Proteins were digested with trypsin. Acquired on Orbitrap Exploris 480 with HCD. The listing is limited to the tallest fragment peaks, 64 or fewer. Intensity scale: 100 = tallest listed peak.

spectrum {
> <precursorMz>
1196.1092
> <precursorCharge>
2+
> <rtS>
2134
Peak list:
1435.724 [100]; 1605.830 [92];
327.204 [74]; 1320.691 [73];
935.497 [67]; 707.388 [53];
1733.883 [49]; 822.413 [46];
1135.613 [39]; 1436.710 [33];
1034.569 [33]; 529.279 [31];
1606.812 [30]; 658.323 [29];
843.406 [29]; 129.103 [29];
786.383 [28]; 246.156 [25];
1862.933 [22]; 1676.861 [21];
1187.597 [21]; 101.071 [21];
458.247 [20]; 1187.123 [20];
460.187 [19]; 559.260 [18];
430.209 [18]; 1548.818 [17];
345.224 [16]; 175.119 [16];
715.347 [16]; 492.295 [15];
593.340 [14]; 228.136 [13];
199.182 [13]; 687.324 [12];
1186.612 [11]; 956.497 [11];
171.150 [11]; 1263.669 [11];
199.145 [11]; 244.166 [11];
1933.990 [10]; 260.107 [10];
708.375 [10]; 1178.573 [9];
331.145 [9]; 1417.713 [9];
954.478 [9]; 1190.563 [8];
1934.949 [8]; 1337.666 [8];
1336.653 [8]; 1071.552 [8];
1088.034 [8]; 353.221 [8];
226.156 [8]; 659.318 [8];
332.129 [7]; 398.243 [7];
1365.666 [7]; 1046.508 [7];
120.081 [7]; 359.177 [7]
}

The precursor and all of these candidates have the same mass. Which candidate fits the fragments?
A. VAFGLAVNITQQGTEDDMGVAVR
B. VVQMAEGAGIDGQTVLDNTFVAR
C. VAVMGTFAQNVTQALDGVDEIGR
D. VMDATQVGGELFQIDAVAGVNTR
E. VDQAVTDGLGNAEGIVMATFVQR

It's B: VVQMAEGAGIDGQTVLDNTFVAR. b and y ions matched: 2 for A, 28 for B, 4 for C, 1 for D and 3 for E.

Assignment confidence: 99%
Assignments: {"imm(Q)": 101.071, "imm(F)": 120.081, "a2": 171.150, "y1": 175.119, "b2": 199.145, "VQ internal": 228.136, "y2": 246.156, "QM internal": 260.107, "b3": 327.204, "QMA internal": 331.145, "MAE internal": 332.129, "y3": 345.224, "VQM internal": 359.177, "b4": 458.247, "QMAE internal": 460.187, "y4": 492.295, "b5": 529.279, "y5": 593.340, "b6": 658.323, "y6": 707.388, "b7": 715.347, "b8": 786.383, "y7": 822.413, "b9": 843.406, "y8": 935.497, "b10": 956.497, "y9": 1034.569, "y21-H2O^2": 1088.034, "y10": 1135.613, "precursor-NH3^2": 1187.597, "y11": 1263.669, "y12": 1320.691, "y13-H2O": 1417.713, "y13": 1435.724, "y14": 1548.818, "y15": 1605.830, "y16": 1676.861, "y17": 1733.883, "y18": 1862.933, "y19": 1933.990}